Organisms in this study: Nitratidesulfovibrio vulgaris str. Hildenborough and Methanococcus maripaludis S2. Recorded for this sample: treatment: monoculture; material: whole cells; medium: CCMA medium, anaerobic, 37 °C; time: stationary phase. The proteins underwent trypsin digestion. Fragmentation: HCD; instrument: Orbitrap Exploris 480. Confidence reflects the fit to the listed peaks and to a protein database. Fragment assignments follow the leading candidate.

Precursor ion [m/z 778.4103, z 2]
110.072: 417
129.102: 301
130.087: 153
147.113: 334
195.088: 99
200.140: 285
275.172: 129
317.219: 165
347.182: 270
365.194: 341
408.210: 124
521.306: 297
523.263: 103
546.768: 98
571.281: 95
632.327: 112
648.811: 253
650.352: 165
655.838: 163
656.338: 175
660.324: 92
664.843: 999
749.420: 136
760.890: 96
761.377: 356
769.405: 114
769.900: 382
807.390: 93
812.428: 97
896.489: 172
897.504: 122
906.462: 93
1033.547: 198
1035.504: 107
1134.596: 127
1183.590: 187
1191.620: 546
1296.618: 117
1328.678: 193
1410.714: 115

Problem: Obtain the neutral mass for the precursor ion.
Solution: Multiplying (m/z − 1.00728) by 2 gives a neutral mass of 1554.806 Da.

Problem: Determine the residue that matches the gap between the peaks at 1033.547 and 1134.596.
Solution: Measured gap 101.049 versus residue mass 101.048: a match to threonine (T).

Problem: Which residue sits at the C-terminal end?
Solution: It is lysine (K).

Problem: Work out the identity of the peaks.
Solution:
* 147.113 = y1 +K
* 317.219 = y3 +GI
* 521.306 = y5 +GF
* 650.352 = y6 +E
* 749.420 = y7 +V
* 896.489 = y8 +F
* 1033.547 = y9 +H
* 1134.596 = y10 +T
* 1191.620 = y11 +G
* 1328.678 = y12 +H
* 664.843 = y12²⁺
* 365.194 = b3 +NIH
* 523.263 = b5 +GT
* 660.324 = b6 +H
* 807.390 = b7 +F
* 906.462 = b8 +V
* 1035.504 = b9 +E
* 546.768 = b10²⁺ +G
* 1296.618 = b12 +FG
* 648.811 = b12²⁺
* 129.102 = y1-H2O
* 130.087 = y1-NH3
* 655.838 = y12-H2O²⁺
* 347.182 = b3-H2O
* 200.140 = a2
* 632.327 = a6
* 769.405 = precursor-H2O²⁺
* 769.900 = precursor-NH3²⁺
* 195.088 = internal HG
* 110.072 = immonium H
* 656.338 = y12-H2O²⁺ M+1

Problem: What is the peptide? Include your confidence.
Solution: NIHGTHFVEGFGIK (prob. 99%)

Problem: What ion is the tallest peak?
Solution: The peak at m/z 664.843 is the ion y12²⁺, which here means the last 12 residues (HGTHFVEGFGIK), charge 2+.

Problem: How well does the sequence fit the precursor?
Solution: Referenced to the computed m/z of 778.4044, the error is +7.5 ppm.

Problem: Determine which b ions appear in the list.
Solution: b3, b5, b6, b7, b8, b9, b10 and b12.